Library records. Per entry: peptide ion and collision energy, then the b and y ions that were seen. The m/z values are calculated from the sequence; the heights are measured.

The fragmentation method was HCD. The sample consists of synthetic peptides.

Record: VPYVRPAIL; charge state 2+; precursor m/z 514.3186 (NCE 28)
132.102 53 y1
197.128 65 b2
245.186 26 y2
360.192 25 b3
392.229 7 b7^2+
413.276 21 y4
416.258 9 y7^2+
448.771 22 b8^2+
459.260 6 b4
464.784 999 y8^2+
569.377 49 y5
615.361 11 b5
668.445 145 y6
712.414 4 b6
783.451 29 b7
831.509 341 y7
896.535 34 b8
928.561 153 y8

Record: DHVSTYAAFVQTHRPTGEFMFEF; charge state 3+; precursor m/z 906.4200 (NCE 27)
166.086 43 y1
253.093 311 b2
295.129 26 y2
352.156 167 b6^2+
352.162 167 b3
439.194 30 b4
442.197 18 y3
699.319 14 y11^2+
774.342 18 b7
807.395 52 b14^2+
845.379 63 b8
906.445 999 b16^2+
992.447 18 b9
999.477 37 b18^2+
1073.011 72 b19^2+
1089.509 28 y18^2+
1138.531 98 b20^2+
1140.033 28 y19^2+
1183.549 140 y20^2+
1212.066 41 b21^2+
1233.083 88 y21^2+

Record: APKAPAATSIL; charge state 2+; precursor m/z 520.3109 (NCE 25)
132.102 164 y1
169.097 50 b2
245.186 397 y2
268.663 3 b6^2+
297.192 71 b3
304.182 33 b7^2+
332.218 71 y3
354.706 145 b8^2+
368.229 106 b4
398.222 571 b9^2+
433.266 56 y4
454.764 271 b10^2+
465.282 22 b5
484.792 129 y10^2+
504.303 10 y5
536.319 91 b6
575.340 7 y6
607.356 195 b7
672.393 53 y7
708.404 243 b8
743.430 48 y8
795.436 999 b9
871.525 44 y9
908.520 185 b10
968.578 9 y10

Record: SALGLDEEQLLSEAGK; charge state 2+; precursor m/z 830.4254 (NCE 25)
147.113 107 y1
159.076 196 b2
204.134 237 y2
272.160 250 b3
275.171 241 y3
329.182 479 b4
404.214 145 y4
442.266 298 b5
491.246 681 y5
557.293 130 b6
604.330 350 y6
666.338 79 y12^2+
686.336 108 b7
694.849 151 y13^2+
717.414 271 y7
751.391 797 y14^2+
815.378 94 b8
845.473 234 y8
943.437 98 b9
974.515 341 y9
1056.521 145 b10
1103.558 334 y10
1169.605 108 b11
1218.585 999 y11
1331.669 253 y12
1388.690 615 y13
1501.774 53 y14

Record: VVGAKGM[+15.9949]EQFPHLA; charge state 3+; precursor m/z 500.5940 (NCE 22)
199.144 141 b2
203.139 18 y2
256.166 6 b3
340.198 8 y3
437.251 21 y4
584.319 15 y5
587.290 8 y10^2+
622.808 11 y11^2+
649.322 5 b12^2+
651.319 999 y12^2+
700.853 163 y13^2+
705.864 9 b13^2+
1045.477 10 y9

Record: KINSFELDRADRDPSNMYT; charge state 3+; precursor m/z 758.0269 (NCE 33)
120.066 287 y1
242.186 252 b2
283.129 315 y2
356.229 49 b3
645.328 48 b11^2+
663.299 510 y11^2+
712.297 236 y6
723.378 47 b12^2+
777.354 190 y13^2+
780.892 246 b13^2+
841.876 66 y14^2+
915.410 142 y15^2+
929.956 179 b16^2+
947.483 48 b8
958.926 234 y16^2+
983.425 164 y8
995.476 98 b17^2+
1015.947 999 y17^2+
1072.489 606 y18^2+

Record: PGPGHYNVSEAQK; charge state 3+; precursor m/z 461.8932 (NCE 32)
147.113 389 y1
155.081 388 b2
223.611 185 b5^2+
275.171 118 y2
305.143 182 b6^2+
309.156 73 b4
346.208 259 y3
362.164 491 b7^2+
411.698 129 b8^2+
446.215 662 b5
455.214 149 b9^2+
475.251 149 y4
519.736 226 b10^2+
538.262 266 y9^2+
555.254 138 b11^2+
562.283 677 y5
566.773 97 y10^2+
609.278 101 b6
615.299 500 y11^2+
619.283 30 b12^2+
643.810 999 y12^2+
661.352 250 y6
723.321 147 b7
775.394 302 y7
822.389 69 b8
909.421 37 b9
938.458 221 y8
1038.464 31 b10
1109.501 64 b11
1132.538 35 y10

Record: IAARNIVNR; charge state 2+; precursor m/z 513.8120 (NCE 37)
175.119 999 y1
185.128 461 b2
256.166 51 b3
289.162 167 y2
320.200 55 b6^2+
386.233 41 y6^2+
388.230 282 y3
412.267 178 b4
421.751 113 y7^2+
457.270 180 y8^2+
501.314 199 y4
526.310 297 b5
615.357 709 y5
639.394 409 b6
738.462 387 b7
852.505 474 b8

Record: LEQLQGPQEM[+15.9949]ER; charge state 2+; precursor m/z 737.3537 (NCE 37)
175.119 408 y1
243.134 679 b2
304.162 121 y2
371.193 999 b3
403.179 112 y6^2+
451.197 146 y3
484.277 117 b4
580.240 108 y4
805.351 367 y6
862.372 964 y7
990.431 299 y8
1103.515 177 y9

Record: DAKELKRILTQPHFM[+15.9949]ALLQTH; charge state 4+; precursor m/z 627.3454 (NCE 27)
156.077 999 y1
187.071 48 b2
257.124 171 y2
415.215 14 y7^2+
421.248 31 b7^2+
477.790 20 b8^2+
488.750 112 y8^2+
498.267 32 y4
510.963 70 b13^3+
534.332 32 b9^2+
557.293 18 b5
559.986 59 b14^3+
605.805 30 y10^2+
608.998 276 b15^3+
611.351 684 y5
632.677 136 b16^3+
648.885 69 b11^2+
670.372 167 b17^3+
682.388 64 y6
688.391 163 y17^3+
708.066 99 b18^3+
720.359 30 y12^2+
731.405 319 y18^3+
750.752 115 b19^3+
765.941 112 b13^2+
774.103 168 y19^3+
784.435 114 b20^3+
829.424 46 y7
833.443 28 y14^2+
839.475 30 b14^2+
1005.054 37 b17^2+
1061.596 86 b18^2+
1125.625 32 b19^2+

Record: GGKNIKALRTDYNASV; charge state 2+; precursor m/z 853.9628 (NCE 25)
205.118 36 y2
243.145 66 b3
276.155 21 y3
357.188 100 b4
470.272 295 b5
553.262 87 y5
577.836 72 b11^2+
598.367 77 b6
659.367 102 b12^2+
669.404 62 b7
716.389 291 b13^2+
732.894 81 y13^2+
751.907 999 b14^2+
782.488 72 b8
795.423 775 b15^2+
796.941 60 y14^2+
825.452 22 y15^2+
925.437 112 y8
938.589 55 b9
1038.521 100 y9
1109.559 270 y10
1154.664 176 b11
1237.654 281 y11
1317.727 37 b12
1350.738 77 y12
1464.781 47 y13